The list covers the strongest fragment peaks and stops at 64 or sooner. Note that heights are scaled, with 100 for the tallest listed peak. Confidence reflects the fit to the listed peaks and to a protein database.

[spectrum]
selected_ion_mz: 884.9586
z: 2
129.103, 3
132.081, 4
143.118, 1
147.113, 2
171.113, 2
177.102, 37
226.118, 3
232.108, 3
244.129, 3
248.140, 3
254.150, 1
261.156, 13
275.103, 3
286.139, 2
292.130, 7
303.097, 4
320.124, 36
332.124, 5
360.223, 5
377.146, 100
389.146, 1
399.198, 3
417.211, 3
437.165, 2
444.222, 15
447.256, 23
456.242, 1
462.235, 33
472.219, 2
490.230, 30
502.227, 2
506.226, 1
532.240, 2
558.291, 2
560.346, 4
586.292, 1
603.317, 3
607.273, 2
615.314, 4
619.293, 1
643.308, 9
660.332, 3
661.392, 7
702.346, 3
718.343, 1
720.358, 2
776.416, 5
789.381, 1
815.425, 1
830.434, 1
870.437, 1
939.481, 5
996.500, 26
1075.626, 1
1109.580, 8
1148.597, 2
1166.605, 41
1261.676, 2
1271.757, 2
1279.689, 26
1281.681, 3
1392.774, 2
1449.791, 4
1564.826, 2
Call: [+57.0215]-FDGILGLGYDTISVNK, moderate or FD[+57.0215]GILGLGYDTISVNK, very weak
The doubt is over which residue is modified.
Precursor neutral mass: 1767.903 Da
Peaks accounted for, taking the likeliest candidate:
147.113	y1
261.156	y2
360.223	y3
447.256	y4
560.346	y5
661.392	y6
776.416	y7
939.481	y8
996.500	y9
1109.580	y10
1166.605	y11
1279.689	y12
1392.774	y13
1449.791	y14
1564.826	y15
320.124	b2
377.146	b3
490.230	b4
603.317	b5
660.332	b6
830.434	b8
129.103	y1-H2O
244.129	y2-NH3
1148.597	y11-H2O
1261.676	y12-H2O
472.219	b4-H2O
177.102	a1
292.130	a2
462.235	a4
143.118	int. GI-CO
171.113	int. GI
286.139	int. DGI
437.165	int. GYDT

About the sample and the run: Sample organism: Verticillium dahliae JR2. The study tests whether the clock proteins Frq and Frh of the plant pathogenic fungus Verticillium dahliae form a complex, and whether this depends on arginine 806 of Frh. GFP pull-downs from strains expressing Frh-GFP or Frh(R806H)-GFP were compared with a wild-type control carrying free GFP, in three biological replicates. Experimental condition: strain: JR2; material: mycelium; medium: simulated xylem medium; time: 2 days; extract: GFP pull-down eluate. The peptides come from proteins digested with trypsin. Mass spectrometer: Q Exactive HF. Peaks come from MaxQuant's processed lists, in which most multiply charged fragments are given as 1+.